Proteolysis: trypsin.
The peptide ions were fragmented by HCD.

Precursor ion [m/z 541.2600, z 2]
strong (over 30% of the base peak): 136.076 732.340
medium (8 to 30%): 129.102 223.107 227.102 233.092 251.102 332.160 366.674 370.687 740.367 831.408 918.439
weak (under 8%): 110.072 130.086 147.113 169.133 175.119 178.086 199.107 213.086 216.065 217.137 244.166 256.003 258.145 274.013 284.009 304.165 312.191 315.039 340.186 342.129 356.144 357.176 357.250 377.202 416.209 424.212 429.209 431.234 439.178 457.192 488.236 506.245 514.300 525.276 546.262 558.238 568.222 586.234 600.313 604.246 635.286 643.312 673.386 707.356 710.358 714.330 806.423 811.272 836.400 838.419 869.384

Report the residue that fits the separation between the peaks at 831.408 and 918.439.
The distance between the peaks is 87.031, which fits the residue mass of serine (S), 87.032.

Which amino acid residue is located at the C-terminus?
Lysine, symbol K.

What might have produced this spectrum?
- YSVPEETEK (fairly confident)

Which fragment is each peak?
y1-H2O+	129.102
y1-NH3+	130.086
Imm-Y	136.076
y1+	147.113
internal PE-CO	199.107
a2+	223.107
internal PE	227.102
b2-H2O+	233.092
b2+	251.102
y2-H2O+	258.145
b3-H2O+	332.160
internal PEE	356.144
y6++	366.674
y3+	377.202
y7++	416.209
b4-H2O+	429.209
internal PEET	457.192
y4-H2O+	488.236
y4+	506.245
internal PEETE	586.234
y5+	635.286
y6-H2O+	714.330
y6+	732.340
y7+	831.408
y8+	918.439

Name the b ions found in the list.
b2.

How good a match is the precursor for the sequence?
Taking 541.2560 as the calculated m/z, the error equals +7.3 ppm.